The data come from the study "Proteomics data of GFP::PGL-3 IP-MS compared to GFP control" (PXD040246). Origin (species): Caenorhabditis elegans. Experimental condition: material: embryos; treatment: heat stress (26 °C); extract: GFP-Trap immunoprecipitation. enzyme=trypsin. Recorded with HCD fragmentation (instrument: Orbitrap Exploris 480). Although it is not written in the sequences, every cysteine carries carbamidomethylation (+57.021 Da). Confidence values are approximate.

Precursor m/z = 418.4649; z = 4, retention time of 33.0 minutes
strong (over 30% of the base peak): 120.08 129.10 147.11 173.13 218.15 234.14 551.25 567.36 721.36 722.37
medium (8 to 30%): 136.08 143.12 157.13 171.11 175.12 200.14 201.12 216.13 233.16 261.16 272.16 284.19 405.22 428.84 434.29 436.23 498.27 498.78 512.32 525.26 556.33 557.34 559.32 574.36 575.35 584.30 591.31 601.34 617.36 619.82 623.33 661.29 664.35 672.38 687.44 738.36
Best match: IGDFGWSVHAPSNKR
ID confidence: confident
Molecular formula: C75H111N23O21
Calculated monoisotopic mass: 1669.8325 Da
Precursor error: -1.2 ppm
Share of listed intensity explained: 23%
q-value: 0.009
Protein match: Aurora/IPL1-related protein kinase 2 (air-2, O01427)
Protein positions: 169-183
Taxon: Caenorhabditis elegans
Observed mass: 1669.830 Da
Residues the ladder does not order: I1-G2, D3-F4, S7-V8, P11-K14
Interpreted peaks:
m/z 175.12: y1
m/z 601.34: y5
m/z 201.12: y5^3
m/z 672.38: y6
m/z 405.22: y7^2
m/z 498.27: y9^2
m/z 591.31: y10^2
m/z 619.82: y11^2
m/z 171.11: b2
m/z 143.12: a2
m/z 120.08: Imm-F